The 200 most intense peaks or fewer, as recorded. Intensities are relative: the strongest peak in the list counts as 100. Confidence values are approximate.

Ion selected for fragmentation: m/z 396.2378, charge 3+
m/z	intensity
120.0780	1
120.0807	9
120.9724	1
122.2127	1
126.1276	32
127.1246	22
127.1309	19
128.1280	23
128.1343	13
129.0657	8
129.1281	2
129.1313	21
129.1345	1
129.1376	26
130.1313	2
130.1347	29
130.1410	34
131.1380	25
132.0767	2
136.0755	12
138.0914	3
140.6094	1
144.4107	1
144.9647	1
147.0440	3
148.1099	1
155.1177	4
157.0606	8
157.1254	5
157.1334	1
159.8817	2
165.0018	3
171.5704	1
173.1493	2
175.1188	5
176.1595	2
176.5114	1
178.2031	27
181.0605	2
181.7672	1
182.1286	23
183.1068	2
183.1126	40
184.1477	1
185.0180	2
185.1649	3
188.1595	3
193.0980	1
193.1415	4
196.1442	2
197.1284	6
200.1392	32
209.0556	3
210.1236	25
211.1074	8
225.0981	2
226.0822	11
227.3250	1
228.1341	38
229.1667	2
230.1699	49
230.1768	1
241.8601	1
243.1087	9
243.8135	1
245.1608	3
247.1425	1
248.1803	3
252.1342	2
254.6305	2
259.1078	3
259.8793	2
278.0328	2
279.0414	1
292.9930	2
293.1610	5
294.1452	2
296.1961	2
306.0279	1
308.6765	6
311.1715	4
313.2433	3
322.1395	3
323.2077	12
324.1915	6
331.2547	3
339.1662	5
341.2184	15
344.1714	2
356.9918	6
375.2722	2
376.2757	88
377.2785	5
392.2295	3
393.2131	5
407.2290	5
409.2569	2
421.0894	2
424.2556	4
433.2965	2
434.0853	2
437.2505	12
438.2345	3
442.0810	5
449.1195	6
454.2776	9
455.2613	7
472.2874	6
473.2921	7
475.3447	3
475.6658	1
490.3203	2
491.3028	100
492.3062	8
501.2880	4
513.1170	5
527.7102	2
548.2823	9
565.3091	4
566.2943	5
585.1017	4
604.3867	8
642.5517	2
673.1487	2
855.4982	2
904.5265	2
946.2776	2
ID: QVLNQIDK[TMT6plex], firm
Modifications: a TMT 6/10/11-plex tag on K8; Chemical formula: C49[13C]4H92N13[15N]O16; Monoisotopic mass: 1185.6920 Da; Share of listed intensity explained: 65%; Bond coverage: 6 of 7; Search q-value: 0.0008; Source protein: Alpha-2-HS-glycoprotein (Ahsg, P29699); Neutral mass: 1185.692 Da
Explained peaks: reporter 126.1276 | reporter 127.1246 | reporter 127.1309 | reporter 128.1280 | reporter 128.1343 | reporter 129.1281 | reporter 129.1313 | reporter 129.1345 | reporter 129.1376 | reporter 130.1313 | reporter 130.1347 | reporter 130.1410 | reporter 131.1380 | a2 200.1392 | b2-H2O 210.1236 | b2-NH3 211.1074 | b2 228.1341 | cleaved tag 230.1699 | int(NQ) 243.1087 | b3-H2O 323.2077 | b3-NH3 324.1915 | b3 341.2184 | y1 376.2757 | y1 isotope 377.2785 | b4-H2O 437.2505 | b4-NH3 438.2345 | b4 455.2613 | y2-H2O 473.2921 | y2 491.3028 | y2 isotope 492.3062 | b5-H2O 565.3091 | b5-NH3 566.2943 | y3 604.3867

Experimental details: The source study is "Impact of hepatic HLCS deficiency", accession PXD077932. Taxon: Mus musculus. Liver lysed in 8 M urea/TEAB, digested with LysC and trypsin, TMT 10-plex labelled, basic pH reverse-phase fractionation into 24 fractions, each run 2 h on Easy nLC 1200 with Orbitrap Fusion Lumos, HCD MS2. Sample conditions: run type: fraction series; material: liver; genotype: Hlcs floxed; time: 24 h fasted; tmt mix: eGFP-injected control and iCre-injected Hlcs liver knockout; fraction: 22. For digestion, trypsin was used. Fragmentation by HCD; spectra measured on Orbitrap Fusion Lumos.